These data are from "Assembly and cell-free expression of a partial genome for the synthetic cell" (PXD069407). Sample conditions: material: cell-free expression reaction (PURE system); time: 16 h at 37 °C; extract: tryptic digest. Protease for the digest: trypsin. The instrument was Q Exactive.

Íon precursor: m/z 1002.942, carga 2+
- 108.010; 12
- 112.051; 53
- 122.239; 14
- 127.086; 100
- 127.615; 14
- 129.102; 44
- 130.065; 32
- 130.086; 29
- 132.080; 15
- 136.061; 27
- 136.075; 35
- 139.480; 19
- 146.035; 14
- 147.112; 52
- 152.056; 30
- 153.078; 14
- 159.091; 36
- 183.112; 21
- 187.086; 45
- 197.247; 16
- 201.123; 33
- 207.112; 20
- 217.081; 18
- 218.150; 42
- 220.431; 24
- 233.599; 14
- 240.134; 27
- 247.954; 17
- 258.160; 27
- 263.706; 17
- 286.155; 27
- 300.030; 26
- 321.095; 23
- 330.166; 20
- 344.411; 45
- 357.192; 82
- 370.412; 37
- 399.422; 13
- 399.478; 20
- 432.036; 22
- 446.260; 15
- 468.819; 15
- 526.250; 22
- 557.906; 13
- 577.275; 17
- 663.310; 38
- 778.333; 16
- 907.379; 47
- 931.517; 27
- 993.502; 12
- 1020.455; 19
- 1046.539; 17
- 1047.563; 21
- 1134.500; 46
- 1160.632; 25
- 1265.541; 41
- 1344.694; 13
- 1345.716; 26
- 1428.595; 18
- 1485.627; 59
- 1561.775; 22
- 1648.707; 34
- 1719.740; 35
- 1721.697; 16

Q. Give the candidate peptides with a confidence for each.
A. VWAYGYMNIEDHSEYK
P(correct): 99%

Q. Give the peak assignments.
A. y1 = 147.112, y4 = 526.250, y5 = 663.310, y6 = 778.333, y7 = 907.379, y8 = 1020.455, y9 = 1134.500, y10 = 1265.541, y11 = 1428.595, y12 = 1485.627, y13 = 1648.707, y14 = 1719.740, b2 = 286.155, b3 = 357.192, b5 = 577.275, y1-H2O = 129.102, y1-NH3 = 130.086, a2 = 258.160, immonium Y = 136.075, immonium W = 159.091
Apparently also in the isolation window: ISELSEGQIDTLRDEVAK (2+, m/z 1002.02): b2 = 201.123, y2 = 218.150, b3 = 330.166, y4 = 446.260, y8 = 931.517, y9 = 1046.539